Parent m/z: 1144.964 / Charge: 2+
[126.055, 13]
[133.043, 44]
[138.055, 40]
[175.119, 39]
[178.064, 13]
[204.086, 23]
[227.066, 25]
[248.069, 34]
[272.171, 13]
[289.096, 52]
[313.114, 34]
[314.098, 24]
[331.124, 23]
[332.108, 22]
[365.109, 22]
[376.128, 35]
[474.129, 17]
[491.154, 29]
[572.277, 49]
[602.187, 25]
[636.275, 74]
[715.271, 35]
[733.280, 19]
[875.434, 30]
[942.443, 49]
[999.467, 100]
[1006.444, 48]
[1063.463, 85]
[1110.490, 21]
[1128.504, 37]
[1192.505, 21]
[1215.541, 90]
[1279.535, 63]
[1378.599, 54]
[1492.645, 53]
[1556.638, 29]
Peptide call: EDSC(cam)QLNYSEGPC(cam)LGM(ox)QER
Assignment confidence: 90%
Molecular formula: C90H141N27O37S3
Backbone bonds with an ion: 8 of 18
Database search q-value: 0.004
Protein: Protein AMBP (Ambp, Q07456)
Position in protein: 227-245
Species: Mus musculus
Order not fixed by the main ion series: E1-S3, C4-L6, N7-Y8, P12-L14, G15-E18
Peak identities:
immonium C(cam) 133.043
y1 175.119
b2-H2O 227.066
b3-H2O 314.098
b3 332.108
internal-SC(cam)Q 376.128
b4-H2O 474.129
internal-DSC(cam)Q 491.154
y5-CH4SO 572.277
b5-H2O 602.187
y5 636.275
b6-H2O 715.271
b6 733.280
y8-CH4SO 942.443
y9-CH4SO 999.467
y8 1006.444
y9 1063.463
y10-CH4SO 1128.504
y10 1192.505
y11-CH4SO 1215.541
y11 1279.535
y12-CH4SO 1378.599
y13-CH4SO 1492.645
y13 1556.638

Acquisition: Derived from Mus musculus. The protease here was trypsin. The spectra were recorded on Q Exactive.